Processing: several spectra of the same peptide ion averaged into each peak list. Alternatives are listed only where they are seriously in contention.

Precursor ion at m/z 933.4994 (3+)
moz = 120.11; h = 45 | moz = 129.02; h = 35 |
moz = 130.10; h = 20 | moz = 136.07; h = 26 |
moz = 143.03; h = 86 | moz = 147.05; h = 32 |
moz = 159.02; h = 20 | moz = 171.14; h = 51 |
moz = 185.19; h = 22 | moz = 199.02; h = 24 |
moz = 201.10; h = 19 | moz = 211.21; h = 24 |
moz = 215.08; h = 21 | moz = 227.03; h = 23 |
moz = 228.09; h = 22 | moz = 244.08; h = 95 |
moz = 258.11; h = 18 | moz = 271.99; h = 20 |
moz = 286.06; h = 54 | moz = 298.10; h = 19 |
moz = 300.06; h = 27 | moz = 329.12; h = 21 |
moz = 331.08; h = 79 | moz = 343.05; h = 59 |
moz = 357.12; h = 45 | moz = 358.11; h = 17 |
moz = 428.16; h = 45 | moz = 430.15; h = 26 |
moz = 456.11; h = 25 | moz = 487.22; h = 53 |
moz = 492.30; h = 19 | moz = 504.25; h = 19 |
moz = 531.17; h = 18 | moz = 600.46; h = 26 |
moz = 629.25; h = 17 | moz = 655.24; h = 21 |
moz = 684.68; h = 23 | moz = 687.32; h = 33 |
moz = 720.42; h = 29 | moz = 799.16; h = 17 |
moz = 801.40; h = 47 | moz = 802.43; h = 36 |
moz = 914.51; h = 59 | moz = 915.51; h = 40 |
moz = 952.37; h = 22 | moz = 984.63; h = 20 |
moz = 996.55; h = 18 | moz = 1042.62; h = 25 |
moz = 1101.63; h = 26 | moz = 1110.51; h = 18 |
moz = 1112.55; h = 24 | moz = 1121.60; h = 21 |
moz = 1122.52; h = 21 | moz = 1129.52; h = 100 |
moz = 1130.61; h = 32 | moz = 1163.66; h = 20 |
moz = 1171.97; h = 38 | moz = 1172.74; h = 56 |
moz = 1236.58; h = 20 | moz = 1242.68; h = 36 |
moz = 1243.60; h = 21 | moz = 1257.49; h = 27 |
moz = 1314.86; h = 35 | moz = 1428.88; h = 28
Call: AVDGIFGFGQHQLSVISQLNSLGVSPK - very strong, 99%
Mods: none | Calculated monoisotopic mass: 2797.4763 Da | Intensity explained: 64% | Bonds covered: 18 of 26 | Stretches of unproven order: A1-V2, F6-F8, G9-Q12, S14-V15, I16-S17
What each peak is: 147.05 y1; 244.08 y2; 331.08 y3; 430.15 y4; 487.22 y5; 600.46 y6; 687.32 y7; 801.40 y8; 914.51 y9; 1042.62 y10; 1242.68 y12; 1428.88 y14; 996.55 y19²⁺; 1171.97 y22²⁺; 1314.86 y25²⁺; 171.14 b2; 286.06 b3; 343.05 b4; 456.11 b5; 1257.49 b12; 629.25 b12²⁺; 129.02 y1-H2O; 227.03 y2-NH3; 720.42 b14-H2O²⁺; 143.03 a2; 258.11 a3; 428.16 a5; 1112.55 y11-NH3 or b11-NH3; 1129.52 y11 or b11; 120.11 imm F; 915.51 y9 iso1; 1243.60 y12 iso1

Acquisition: The sample is from Zea mays. Method used for fragmentation: HCD. Fragments were measured at unit resolution, so match them within 0.5 m/z.